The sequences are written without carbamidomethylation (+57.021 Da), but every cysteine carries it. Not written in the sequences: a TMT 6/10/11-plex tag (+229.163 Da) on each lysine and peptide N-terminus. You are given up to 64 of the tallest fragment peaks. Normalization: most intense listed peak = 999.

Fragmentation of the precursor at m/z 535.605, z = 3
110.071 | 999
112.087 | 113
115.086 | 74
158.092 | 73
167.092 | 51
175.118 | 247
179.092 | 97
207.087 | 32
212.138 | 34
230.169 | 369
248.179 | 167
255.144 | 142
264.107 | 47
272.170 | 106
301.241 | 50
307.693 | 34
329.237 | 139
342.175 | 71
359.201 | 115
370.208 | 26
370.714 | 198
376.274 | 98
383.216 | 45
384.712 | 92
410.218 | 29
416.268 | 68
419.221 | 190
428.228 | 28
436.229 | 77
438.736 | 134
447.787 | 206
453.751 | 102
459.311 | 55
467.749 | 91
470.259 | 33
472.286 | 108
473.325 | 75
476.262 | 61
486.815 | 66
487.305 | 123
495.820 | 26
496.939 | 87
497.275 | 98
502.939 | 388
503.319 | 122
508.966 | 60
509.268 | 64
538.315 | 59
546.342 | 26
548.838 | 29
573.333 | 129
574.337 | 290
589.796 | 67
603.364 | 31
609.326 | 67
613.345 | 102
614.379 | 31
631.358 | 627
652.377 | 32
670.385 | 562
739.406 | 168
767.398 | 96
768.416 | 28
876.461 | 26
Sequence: VSASGHS[+79.9663]PTISPR
Conf.: 0.99
Other possibilities: -
Formula: C62[13C]4H111N19[15N]O24P | Calculated monoisotopic mass: 1603.7922 Da | Matched intensity: 72% | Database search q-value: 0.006 | Protein match: Nephrocystin 3-like N-terminal domain-containing protein (CHLRE_10g465650v5, A0A2K3DC79) | Residues: 344-356 | Protein's organism: Chlamydomonas reinhardtii | Precursor neutral mass: 1603.793 Da
Assigned peaks:
| m/z | ion |
|---|---|
| 110.07 | imm. H |
| 112.09 | imm. R-NH3 |
| 158.09 | y1-NH3 |
| 175.12 | y1 |
| 230.17 | tag ion |
| 255.14 | y2-NH3 |
| 272.17 | y2 |
| 301.24 | a1 |
| 329.24 | b1 |
| 342.18 | y3-NH3 |
| 359.20 | y3 |
| 370.21 | y7-H3PO4²⁺ |
| 384.71 | b6²⁺ |
| 416.27 | b2 |
| 419.22 | b7-H3PO4²⁺ |
| 438.74 | y8-H3PO4²⁺ |
| 459.31 | a3 |
| 467.75 | b8-H3PO4²⁺ |
| 472.29 | y4 |
| 487.31 | b3 |
| 502.94 | p-H3PO4³⁺ |
| 546.34 | a4 |
| 573.33 | y5 |
| 574.34 | b4 |
| 589.80 | y12-H3PO4²⁺ |
| 603.36 | a5 |
| 613.35 | b5-H2O |
| 631.36 | b5 |
| 652.38 | y6-H2O |
| 670.39 | y6 |
| 739.41 | y7-H3PO4 |
| 768.42 | b6 |
| 876.46 | y8-H3PO4 |

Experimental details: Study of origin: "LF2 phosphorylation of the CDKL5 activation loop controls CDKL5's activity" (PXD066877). The sample was sourced from Chlamydomonas reinhardtii. The sample: method: TMT 6-plex, Q Exactive Plus. The proteins underwent trypsin digestion. The peptide ions were fragmented by HCD.